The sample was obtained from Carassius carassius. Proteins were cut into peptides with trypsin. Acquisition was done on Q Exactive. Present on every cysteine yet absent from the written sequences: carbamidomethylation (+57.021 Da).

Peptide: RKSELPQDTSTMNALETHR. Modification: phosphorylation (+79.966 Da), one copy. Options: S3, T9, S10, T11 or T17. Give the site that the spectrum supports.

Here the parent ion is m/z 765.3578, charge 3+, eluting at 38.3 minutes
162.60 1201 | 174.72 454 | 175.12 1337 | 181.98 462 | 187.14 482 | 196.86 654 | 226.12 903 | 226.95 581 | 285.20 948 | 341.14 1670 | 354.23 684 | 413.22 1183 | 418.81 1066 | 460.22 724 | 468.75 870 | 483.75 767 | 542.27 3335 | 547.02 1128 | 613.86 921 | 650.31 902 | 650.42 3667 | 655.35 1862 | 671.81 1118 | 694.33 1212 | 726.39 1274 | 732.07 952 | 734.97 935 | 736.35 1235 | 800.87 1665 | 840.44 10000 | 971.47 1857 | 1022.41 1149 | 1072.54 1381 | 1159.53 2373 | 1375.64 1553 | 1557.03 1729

Take b(5) at 694.33, y(14)++ at 800.87 and y(12) at 1375.64: this evidence fits S3 and not T9. There is a fit between y(14)++ at 800.87, y(10) at 1159.53 and y(12) at 1375.64 and S3, and none between y(14)++ at 800.87, y(10) at 1159.53 and y(12) at 1375.64 and S10. The ion evidence from y(14)++ at 800.87, y(10) at 1159.53 and y(12) at 1375.64 matches a modified S3 and not a modification on T11. The location is S3: RKS(ph)ELPQDTSTMNALETHR.

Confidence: very strong
Fragment assignments:
175.12	y(1) +R
413.22	y(3) +TH
542.27	y(4) +E
655.35	y(5) +L
726.39	y(6) +A
840.44	y(7) +N
971.47	y(8) +M
1072.54	y(9) +T
1159.53	y(10) +S
1375.64	y(12) +DT
800.87	y(14)++ +PQ
285.20	b(2) +RK
694.33	b(5) +S(ph)EL
460.22	b(7)++ +PQ
354.23	b(3)-H3PO4
468.75	b(8)-H3PO4++
226.12	internal PQ
341.14	internal PQD